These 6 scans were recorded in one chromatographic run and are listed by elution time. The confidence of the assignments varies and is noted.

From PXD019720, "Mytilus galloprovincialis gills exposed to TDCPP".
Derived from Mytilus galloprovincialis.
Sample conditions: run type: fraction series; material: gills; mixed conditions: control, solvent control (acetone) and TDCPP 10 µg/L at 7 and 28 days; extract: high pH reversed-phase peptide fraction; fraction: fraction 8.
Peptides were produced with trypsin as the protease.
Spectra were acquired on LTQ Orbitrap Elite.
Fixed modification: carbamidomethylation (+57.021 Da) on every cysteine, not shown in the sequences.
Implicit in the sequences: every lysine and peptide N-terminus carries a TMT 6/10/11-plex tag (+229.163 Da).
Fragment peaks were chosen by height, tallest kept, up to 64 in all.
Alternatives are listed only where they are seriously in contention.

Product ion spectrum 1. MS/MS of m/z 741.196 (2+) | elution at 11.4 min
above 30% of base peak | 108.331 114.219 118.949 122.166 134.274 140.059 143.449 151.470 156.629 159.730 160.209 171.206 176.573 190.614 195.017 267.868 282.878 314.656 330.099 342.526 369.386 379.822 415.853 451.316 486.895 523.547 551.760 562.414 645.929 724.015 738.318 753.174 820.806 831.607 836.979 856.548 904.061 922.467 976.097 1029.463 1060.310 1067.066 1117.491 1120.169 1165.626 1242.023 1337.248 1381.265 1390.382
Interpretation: none found

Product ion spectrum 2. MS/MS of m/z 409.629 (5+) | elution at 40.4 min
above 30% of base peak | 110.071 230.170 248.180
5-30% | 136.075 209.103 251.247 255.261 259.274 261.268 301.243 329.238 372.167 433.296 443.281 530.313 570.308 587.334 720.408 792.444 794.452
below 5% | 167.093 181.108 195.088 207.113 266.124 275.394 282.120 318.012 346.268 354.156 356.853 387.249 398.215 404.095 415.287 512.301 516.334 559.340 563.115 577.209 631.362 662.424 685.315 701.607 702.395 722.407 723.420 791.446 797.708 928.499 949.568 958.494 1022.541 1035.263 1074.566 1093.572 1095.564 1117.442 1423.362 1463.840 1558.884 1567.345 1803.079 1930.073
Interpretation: no reliable match

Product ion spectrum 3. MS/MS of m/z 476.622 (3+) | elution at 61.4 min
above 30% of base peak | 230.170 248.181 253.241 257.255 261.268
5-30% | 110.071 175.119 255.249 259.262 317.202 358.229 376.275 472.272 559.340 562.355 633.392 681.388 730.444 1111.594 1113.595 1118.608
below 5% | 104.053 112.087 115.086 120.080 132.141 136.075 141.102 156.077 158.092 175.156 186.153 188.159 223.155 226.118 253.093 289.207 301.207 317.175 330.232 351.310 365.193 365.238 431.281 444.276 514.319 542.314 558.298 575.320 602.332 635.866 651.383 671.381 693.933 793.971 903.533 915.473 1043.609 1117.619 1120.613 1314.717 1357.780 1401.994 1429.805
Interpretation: SPQRPAWK (prob. 0.90)
Order not shown by the fragments: P2-Q3
What each peak is:
imm. R-NH3 112.087
cleaved tag 230.170
a1 289.207
b1 317.202
y1 376.275
a3 514.319
b3 542.314
y2 562.355
y3 633.392
b4-NH3 681.388
y4 730.444

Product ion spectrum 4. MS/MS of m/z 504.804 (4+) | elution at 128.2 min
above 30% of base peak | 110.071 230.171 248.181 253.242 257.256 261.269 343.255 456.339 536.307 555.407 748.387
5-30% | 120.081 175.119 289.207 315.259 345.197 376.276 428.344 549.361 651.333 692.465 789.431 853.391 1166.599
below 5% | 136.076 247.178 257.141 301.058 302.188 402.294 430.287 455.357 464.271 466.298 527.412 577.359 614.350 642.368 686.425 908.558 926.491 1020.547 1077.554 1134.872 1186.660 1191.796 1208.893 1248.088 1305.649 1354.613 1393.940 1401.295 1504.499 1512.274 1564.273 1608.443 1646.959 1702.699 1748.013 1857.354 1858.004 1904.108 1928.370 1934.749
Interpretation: none found

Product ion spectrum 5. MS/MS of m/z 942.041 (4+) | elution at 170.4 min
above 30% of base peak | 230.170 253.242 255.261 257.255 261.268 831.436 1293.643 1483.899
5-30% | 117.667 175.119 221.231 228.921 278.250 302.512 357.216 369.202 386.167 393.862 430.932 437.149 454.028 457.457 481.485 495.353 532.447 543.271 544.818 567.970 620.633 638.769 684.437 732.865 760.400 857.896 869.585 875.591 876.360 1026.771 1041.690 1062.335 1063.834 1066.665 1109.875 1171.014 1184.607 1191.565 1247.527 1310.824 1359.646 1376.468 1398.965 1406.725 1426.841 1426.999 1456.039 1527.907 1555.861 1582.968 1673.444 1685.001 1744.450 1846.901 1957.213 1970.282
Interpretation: ENSLSALSFDKFQGVTVGGQTVKPVTLVR (prob. 0.90)
Order not shown by the fragments: E1-S5, L7-D10, K11-T16, G18-V22, P24-V28
What each peak is:
y1 175.119
cleaved tag 230.170
y6 684.437
b5 760.400
b6 831.436
y7 1041.690
b10 1293.643
y12 1483.899
y13 1582.968

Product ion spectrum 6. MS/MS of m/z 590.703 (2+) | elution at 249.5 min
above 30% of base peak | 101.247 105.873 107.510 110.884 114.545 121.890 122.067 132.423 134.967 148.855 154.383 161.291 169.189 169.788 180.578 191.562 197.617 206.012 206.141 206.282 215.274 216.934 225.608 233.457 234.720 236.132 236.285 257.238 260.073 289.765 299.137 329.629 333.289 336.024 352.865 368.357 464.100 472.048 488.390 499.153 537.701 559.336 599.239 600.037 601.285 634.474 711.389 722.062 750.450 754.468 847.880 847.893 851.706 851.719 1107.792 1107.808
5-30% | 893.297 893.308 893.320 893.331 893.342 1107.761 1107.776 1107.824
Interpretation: no reliable match